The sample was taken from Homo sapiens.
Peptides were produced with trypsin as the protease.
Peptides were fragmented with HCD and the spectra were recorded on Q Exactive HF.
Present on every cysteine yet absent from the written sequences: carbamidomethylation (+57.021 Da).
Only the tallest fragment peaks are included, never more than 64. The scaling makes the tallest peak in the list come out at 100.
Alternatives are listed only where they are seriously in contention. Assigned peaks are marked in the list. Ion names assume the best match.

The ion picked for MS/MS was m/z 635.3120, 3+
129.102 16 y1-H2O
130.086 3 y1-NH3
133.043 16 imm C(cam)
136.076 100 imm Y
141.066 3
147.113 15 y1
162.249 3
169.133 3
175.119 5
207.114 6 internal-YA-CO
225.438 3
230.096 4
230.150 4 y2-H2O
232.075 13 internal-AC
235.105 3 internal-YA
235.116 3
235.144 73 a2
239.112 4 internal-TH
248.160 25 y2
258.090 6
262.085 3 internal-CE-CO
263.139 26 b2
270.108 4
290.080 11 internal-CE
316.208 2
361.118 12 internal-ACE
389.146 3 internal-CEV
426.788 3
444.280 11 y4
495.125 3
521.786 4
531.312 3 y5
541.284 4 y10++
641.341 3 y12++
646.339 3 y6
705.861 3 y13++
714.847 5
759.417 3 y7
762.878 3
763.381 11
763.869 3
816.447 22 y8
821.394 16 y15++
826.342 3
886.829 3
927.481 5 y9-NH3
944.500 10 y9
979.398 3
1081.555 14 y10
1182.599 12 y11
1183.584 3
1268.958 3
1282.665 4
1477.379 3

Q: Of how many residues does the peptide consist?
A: 17 amino acid residues.

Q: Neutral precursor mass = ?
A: In daltons, 1902.914, from (m/z − 1.00728) × 3.

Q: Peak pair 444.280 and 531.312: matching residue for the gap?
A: Observed 87.032, residue mass 87.032, matched to serine (S).

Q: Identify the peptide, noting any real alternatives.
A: VYACEVTHQGLS(fo)SPVTK [85%]

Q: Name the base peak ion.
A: m/z 136.076, ion imm Y, the immonium ion of tyrosine.

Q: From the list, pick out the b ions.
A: b2.